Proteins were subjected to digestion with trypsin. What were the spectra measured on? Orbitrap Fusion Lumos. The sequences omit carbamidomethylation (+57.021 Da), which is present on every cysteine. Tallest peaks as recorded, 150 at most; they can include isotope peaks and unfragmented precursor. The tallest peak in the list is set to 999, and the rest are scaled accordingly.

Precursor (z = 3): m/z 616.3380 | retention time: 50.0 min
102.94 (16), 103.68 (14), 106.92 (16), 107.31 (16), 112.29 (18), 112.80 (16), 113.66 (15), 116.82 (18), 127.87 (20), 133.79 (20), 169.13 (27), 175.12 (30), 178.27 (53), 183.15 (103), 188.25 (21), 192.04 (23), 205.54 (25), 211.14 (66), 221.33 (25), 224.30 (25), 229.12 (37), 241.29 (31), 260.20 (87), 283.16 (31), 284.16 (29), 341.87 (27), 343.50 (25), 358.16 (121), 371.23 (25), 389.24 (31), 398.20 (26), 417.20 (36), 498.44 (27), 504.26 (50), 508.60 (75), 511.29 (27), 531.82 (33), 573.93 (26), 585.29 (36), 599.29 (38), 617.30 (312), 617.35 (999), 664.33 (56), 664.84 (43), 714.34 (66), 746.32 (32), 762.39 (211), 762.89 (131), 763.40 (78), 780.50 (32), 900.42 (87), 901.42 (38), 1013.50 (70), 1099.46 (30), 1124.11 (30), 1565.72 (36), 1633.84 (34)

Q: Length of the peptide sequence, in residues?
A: Residues: 15.

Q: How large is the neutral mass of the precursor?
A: 1845.992 Da, obtained as 3 × (m/z − 1.00728).

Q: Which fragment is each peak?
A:
ion	m/z
y1 +R	175.12
y4 +HCI	585.29
y5 +E	714.34
y6 +W	900.42
y7 +L	1013.50
y10 2+ +SNI	664.33
y12 2+ +PV	762.39
y12 3+	508.60
b2 +IP	211.14
a2	183.15
internal PVS	284.16
internal PVSN	398.20
internal PVSNI	511.29
y10 2+ iso1	664.84
y12 2+ iso1	762.89
y12 2+ iso2	763.40
y6 iso1	901.42

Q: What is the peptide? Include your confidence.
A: IPLPVSNILWEHCIR
Probability correct: 99%